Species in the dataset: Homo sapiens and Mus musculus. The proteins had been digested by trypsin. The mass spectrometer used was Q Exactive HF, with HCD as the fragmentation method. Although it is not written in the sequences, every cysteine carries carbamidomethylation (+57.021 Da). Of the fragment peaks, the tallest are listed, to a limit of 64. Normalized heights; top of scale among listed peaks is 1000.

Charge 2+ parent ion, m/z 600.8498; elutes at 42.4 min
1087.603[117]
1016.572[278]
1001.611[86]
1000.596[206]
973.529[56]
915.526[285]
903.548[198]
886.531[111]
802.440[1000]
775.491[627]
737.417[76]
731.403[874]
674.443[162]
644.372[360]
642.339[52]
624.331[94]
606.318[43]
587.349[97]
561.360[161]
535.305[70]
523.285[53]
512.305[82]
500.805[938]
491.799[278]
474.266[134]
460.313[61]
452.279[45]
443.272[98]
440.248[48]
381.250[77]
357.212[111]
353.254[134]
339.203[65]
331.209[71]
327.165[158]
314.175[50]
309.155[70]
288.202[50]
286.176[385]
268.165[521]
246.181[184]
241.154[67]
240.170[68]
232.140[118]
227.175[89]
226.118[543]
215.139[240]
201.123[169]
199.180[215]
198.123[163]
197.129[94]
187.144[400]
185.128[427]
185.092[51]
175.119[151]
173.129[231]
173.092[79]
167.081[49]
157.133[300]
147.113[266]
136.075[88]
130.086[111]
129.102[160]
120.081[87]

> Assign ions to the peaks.
175.119  y1 +R
232.140  y2 +G
331.209  y3 +V
474.266  y4 +E(me)
587.349  y5 +L
644.372  y6 +G
731.403  y7 +S
802.440  y8 +A
915.526  y9 +L
1016.572  y10 +T
1087.603  y11 +A
185.128  b2 +IA
286.176  b3 +T
314.175  y6-NH3++
535.305  y11-H2O++
268.165  b3-H2O
381.250  b4-H2O
157.133  a2
173.092  int(AT)
187.144  int(TL-CO)
197.129  int(TL-H2O)
215.139  int(TL)
357.212  int(ATLA)

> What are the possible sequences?
* IATLASGLE(me)VGR (probable, 90%)